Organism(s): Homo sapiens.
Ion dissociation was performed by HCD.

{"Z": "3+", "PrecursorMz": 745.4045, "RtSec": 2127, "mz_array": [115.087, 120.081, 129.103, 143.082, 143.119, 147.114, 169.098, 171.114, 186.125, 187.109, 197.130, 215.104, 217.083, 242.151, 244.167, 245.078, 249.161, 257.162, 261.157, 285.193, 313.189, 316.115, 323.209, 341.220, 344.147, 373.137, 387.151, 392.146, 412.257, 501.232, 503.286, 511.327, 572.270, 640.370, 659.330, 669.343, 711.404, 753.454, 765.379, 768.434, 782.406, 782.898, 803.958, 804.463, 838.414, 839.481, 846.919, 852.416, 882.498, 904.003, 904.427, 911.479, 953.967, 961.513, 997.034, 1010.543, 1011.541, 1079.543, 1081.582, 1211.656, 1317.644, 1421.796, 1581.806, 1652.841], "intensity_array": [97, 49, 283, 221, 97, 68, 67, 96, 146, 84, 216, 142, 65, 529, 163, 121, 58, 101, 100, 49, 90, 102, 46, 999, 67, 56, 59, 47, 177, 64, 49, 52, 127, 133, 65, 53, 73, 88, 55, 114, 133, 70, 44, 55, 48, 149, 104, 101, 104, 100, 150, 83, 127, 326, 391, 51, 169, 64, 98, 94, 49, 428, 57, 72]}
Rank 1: AVAWEAGKPLSIEEIEVAPPK
Estimated confidence: good
Modifications: none | Chemical formula: C103H164N24O31 | Error: -3.5 ppm | Cleavages seen: 16 of 20 | Source protein: Alcohol dehydrogenase class-3 (ADH5, P11766) | Residues: 11-31 | Residues the ladder does not order: A1-V2, G7-K8, P9-L10, S11-I12
Assignments: 147.114: y1 | 244.167: y2 | 341.220: y3 | 412.257: y4 | 511.327: y5 | 640.370: y6 | 753.454: y7 | 882.498: y8 | 1011.541: y9 | 1211.656: y11 | 1421.796: y13 | 711.404: y13(2+) | 803.958: y15(2+) | 839.481: y16(2+) | 904.003: y17(2+) | 997.034: y18(2+) | 171.114: b2 | 242.151: b3 | 129.103: y1-18 | 323.209: y3-18 | 503.286: b10-18(2+) | 143.119: a2 | 169.098: internal AP | 186.125: internal GK | 257.162: internal AGK | 804.463: y15(2+) iso1